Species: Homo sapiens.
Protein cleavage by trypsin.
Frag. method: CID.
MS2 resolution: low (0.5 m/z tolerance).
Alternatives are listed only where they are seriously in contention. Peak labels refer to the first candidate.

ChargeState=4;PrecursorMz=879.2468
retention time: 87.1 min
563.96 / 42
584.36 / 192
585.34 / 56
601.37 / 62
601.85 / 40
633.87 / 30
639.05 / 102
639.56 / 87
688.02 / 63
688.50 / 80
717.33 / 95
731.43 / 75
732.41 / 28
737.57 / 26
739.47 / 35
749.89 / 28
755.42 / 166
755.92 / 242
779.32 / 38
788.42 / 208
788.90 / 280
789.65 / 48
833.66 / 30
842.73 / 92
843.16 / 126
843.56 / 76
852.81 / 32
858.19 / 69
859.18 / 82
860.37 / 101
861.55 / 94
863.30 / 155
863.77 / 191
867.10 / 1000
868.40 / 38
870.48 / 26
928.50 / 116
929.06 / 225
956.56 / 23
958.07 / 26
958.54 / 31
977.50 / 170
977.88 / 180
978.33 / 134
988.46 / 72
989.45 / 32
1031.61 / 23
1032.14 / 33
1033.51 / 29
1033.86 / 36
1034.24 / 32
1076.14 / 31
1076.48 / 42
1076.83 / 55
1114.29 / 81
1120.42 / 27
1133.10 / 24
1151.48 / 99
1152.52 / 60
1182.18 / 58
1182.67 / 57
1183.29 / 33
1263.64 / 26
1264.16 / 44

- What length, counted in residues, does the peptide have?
  Residues: 22.

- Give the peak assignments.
  m/z 584.36: y5
m/z 731.43: y6
m/z 860.37: y7
m/z 988.46: y8
m/z 1151.48: y9
m/z 737.57: b1
m/z 717.33: b11+++
m/z 1182.18: b13++
m/z 977.88: b17+++
m/z 1114.29: b21+++
m/z 788.42: b6++ or b13+++
m/z 585.34: y5 isotope
m/z 732.41: y6 isotope
m/z 989.45: y8 isotope
m/z 1152.52: y9 isotope

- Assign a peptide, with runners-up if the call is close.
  {"(+304.21)-K(+304.21)PK(+304.21)PNPNLLFSDVYQEM(+15.99)PAQLR": "99%"}

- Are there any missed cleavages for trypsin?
  None were missed.